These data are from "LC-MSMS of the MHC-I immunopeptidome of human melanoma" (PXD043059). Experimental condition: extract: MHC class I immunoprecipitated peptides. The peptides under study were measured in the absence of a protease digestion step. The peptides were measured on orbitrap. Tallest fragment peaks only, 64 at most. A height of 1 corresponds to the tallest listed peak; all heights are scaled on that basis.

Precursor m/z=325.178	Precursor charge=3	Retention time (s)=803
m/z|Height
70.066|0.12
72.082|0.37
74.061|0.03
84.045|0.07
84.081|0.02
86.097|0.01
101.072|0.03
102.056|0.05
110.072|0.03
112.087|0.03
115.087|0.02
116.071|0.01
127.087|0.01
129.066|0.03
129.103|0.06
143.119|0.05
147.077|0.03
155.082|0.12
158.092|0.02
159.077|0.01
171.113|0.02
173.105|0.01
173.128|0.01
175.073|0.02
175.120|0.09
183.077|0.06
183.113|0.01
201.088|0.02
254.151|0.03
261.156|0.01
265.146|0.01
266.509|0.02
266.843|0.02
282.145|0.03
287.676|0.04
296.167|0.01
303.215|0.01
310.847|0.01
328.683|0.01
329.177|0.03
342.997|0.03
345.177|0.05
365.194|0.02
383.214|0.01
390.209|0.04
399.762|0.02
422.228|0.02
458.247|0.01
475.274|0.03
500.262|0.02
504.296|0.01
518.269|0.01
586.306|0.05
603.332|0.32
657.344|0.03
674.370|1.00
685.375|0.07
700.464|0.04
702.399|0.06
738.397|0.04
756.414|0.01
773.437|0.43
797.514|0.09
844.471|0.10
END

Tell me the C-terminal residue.
The residue is arginine (R).

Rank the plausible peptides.
EAVAGRSGAR (confidence 99%)

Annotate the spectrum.
72.082 -> imm(V), 84.045 -> imm(E-H2O), 101.072 -> int(AG-CO), 102.056 -> a1, 112.087 -> imm(R-NH3), 129.066 -> int(AG), 143.119 -> int(AV-CO), 158.092 -> y1-NH3, 171.113 -> int(AV), 175.120 -> y1, 183.077 -> b2-H2O, 201.088 -> b2, 265.146 -> y5-NH3++, 282.145 -> b3-H2O, 328.683 -> y7-H2O++, 329.177 -> y7-NH3++, 390.209 -> y4, 586.306 -> y6-NH3, 603.332 -> y6, 657.344 -> y7-NH3, 674.370 -> y7, 756.414 -> y8-NH3, 773.437 -> y8, 844.471 -> y9

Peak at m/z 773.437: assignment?
The ion observed at m/z 773.437 is y8. It represents the last 8 residues (VAGRSGAR), charge 1+.

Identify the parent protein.
Serine/threonine-protein kinase 35 (STK35, Q8TDR2), residues 218 to 227.

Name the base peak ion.
m/z 674.370 corresponds to y7, i.e. the last 7 residues (AGRSGAR), charge 1+.

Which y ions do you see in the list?
y1, y4, y6, y7, y8 and y9.